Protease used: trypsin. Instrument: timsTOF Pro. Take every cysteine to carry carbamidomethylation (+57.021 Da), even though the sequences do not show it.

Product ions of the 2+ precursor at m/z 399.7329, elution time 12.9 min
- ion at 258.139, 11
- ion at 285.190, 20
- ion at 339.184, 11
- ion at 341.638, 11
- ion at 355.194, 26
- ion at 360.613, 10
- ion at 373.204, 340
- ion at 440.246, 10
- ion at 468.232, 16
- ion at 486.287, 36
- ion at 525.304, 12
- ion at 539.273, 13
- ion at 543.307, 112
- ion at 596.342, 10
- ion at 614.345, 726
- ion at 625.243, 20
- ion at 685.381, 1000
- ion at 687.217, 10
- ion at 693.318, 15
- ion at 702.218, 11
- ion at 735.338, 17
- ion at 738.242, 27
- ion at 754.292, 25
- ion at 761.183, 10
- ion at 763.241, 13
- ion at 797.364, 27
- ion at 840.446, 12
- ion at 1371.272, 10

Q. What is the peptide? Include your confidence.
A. IAAGLPEK (secure, 99%)

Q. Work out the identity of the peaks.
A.
| m/z | ion |
|---|---|
| 373.20 | y3 +PEK |
| 486.29 | y4 +L |
| 543.31 | y5 +G |
| 614.35 | y6 +A |
| 685.38 | y7 +A |
| 258.14 | y2-H2O |
| 355.19 | y3-H2O |